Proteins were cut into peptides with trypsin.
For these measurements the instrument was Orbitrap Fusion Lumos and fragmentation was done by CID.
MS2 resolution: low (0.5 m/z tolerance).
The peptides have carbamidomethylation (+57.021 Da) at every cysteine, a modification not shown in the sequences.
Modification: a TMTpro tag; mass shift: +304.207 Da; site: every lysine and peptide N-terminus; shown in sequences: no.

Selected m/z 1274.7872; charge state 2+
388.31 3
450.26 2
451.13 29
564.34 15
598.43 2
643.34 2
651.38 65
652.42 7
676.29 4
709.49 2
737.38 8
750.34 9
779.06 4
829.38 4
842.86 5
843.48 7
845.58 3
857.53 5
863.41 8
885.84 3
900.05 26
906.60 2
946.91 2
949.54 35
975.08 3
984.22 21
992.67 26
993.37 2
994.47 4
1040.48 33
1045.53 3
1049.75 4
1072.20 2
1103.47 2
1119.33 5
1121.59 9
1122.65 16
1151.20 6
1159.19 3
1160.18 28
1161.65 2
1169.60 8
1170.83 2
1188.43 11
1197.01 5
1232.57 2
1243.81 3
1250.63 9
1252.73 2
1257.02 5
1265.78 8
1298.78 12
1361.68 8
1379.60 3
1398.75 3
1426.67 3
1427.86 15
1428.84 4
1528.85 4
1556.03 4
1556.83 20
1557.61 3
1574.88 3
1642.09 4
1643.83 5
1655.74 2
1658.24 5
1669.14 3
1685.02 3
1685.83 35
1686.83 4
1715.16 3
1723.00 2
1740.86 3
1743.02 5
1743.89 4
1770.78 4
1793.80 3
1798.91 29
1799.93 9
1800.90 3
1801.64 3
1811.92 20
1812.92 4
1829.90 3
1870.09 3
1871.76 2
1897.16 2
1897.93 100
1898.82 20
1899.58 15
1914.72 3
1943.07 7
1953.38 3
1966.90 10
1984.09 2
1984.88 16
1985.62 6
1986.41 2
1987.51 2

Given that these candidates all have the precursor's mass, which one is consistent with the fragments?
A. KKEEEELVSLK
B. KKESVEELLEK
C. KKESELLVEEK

A, i.e. KKEEEELVSLK. b and y ions that find a matching peak: 26 for A, 10 for B and 11 for C.

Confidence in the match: very strong
Fragment annotation:
mz,ion
451.13,y1
564.34,y2
651.38,y3
652.42,y3 M+1
709.49,a1
737.38,b1
750.34,y4
863.41,y5
900.05,b7^2+
906.60,y10^2+
949.54,b8^2+
992.67,y6
1040.48,b10-H2O^2+
1103.47,y7-H2O
1121.59,y7
1169.60,b2
1232.57,y8-H2O
1250.63,y8
1265.78,prec-H2O^2+
1298.78,b3
1361.68,y9-H2O
1379.60,y9
1427.86,b4
1428.84,b4 M+1
1528.85,a5
1556.83,b5
1685.83,b6
1686.83,b6 M+1
1798.91,b7
1799.93,b7 M+1
1811.92,y10
1812.92,y10 M+1
1897.93,b8
1898.82,b8 M+1
1966.90,b9-H2O